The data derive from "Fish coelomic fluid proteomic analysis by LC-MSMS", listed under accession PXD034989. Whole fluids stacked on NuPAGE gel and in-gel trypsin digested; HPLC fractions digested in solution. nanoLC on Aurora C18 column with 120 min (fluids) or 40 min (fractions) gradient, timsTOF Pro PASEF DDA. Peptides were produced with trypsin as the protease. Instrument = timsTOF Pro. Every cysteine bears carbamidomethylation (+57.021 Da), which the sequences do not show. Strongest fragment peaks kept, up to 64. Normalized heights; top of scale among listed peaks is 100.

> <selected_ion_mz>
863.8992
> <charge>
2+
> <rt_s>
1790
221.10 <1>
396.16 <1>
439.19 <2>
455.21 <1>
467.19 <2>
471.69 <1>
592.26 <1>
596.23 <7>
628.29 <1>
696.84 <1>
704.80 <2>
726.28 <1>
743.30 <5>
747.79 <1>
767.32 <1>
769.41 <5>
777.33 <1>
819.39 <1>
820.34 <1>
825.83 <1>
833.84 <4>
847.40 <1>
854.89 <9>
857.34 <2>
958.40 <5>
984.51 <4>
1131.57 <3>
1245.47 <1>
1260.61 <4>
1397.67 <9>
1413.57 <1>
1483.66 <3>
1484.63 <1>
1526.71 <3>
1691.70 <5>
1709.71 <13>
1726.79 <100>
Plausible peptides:
- AEEHEFNTPVEEAPK 0.99
PTMs: none | Monoisotopic mass: 1725.7846 Da | Precursor error: -0.4 ppm | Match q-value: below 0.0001 | Source protein: Rho GDP dissociation inhibitor (GDI) gamma (LOC109079782, A0A8C1K4B0) | Location: 173-187 | Neutral mass: 1725.784 Da | Order not shown by the fragments: A1-E2, P9-A13, P14-K15
Peak labels: 439.19: a4, 455.21: int(PVEE), 467.19: b4, 596.23: b5, 743.30: b6, 769.41: y7, 854.89: parent-H2O^2+, 857.34: b7, 958.40: b8, 984.51: y9, 1131.57: y10, 1260.61: y11, 1397.67: y12, 1483.66: b13, 1526.71: y13, 1726.79: parent